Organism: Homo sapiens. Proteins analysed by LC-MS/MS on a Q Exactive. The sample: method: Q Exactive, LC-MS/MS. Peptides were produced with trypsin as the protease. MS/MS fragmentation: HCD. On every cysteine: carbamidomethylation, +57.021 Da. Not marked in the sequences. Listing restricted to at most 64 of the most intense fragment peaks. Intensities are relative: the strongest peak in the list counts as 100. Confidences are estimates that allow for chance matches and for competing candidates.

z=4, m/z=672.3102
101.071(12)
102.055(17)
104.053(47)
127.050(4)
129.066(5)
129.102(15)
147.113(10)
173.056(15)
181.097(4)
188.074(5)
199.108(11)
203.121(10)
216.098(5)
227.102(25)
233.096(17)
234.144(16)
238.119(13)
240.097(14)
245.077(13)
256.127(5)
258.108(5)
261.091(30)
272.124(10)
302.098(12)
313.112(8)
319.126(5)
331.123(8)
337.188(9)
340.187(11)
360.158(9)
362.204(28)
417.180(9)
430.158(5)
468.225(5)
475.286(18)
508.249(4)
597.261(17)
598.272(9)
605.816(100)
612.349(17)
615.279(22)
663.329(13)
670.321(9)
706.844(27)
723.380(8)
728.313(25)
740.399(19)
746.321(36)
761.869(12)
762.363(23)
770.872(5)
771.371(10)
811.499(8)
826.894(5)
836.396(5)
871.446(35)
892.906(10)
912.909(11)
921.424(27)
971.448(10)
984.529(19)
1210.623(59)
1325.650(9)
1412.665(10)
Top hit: MEVGPTMVGDEQSDPELMQHLGASK - 99%
Modified residues: none
Monoisotopic mass: 2685.2084 Da
Explained intensity: 87%
Protein's organism: Homo sapiens
Order not fixed by the main ion series: M1-E2, P5-T6, D10-E11, P15-E16, G22-A23
Peak labels:
101.071(12) [immonium Q]
102.055(17) [immonium E]
104.053(47) [immonium M]
127.050(4) [?]
129.066(5) [int. GA]
129.102(15) [y1-H2O]
147.113(10) [y1]
173.056(15) [int. GD]
181.097(4) [int. PT-H2O]
188.074(5) [?]
199.108(11) [int. PT]
203.121(10) [?]
216.098(5) [int. QS]
227.102(25) [int. PE]
233.096(17) [a2]
234.144(16) [y2]
238.119(13) [int. GPT-H2O]
240.097(14) [int. EQ-H2O]
245.077(13) [int. DE]
256.127(5) [int. GPT]
258.108(5) [int. EQ]
261.091(30) [b2]
272.124(10) [int. VGD]
302.098(12) [int. GDE]
313.112(8) [int. QSD-H2O]
319.126(5) [?]
331.123(8) [int. QSD]
337.188(9) [?]
340.187(11) [int. PEL]
360.158(9) [b3]
362.204(28) [y4]
417.180(9) [b4]
430.158(5) [int. GDEQ]
468.225(5) [?]
475.286(18) [y5]
508.249(4) [?]
597.261(17) [?]
598.272(9) [?]
605.816(100) [y11++]
612.349(17) [y6]
615.279(22) [b6]
663.329(13) [y12++]
670.321(9) [?]
706.844(27) [y13++]
723.380(8) [y7-NH3]
728.313(25) [b7-H2O]
740.399(19) [y7]
746.321(36) [b7]
761.869(12) [y14-H2O++]
762.363(23) [y14-NH3++]
770.872(5) [y14++]
771.371(10) [?]
811.499(8) [?]
826.894(5) [?]
836.396(5) [?]
871.446(35) [y8]
892.906(10) [y16++]
912.909(11) [y17-NH3++]
921.424(27) [y17++]
971.448(10) [?]
984.529(19) [y9]
1210.623(59) [y11]
1325.650(9) [y12]
1412.665(10) [?]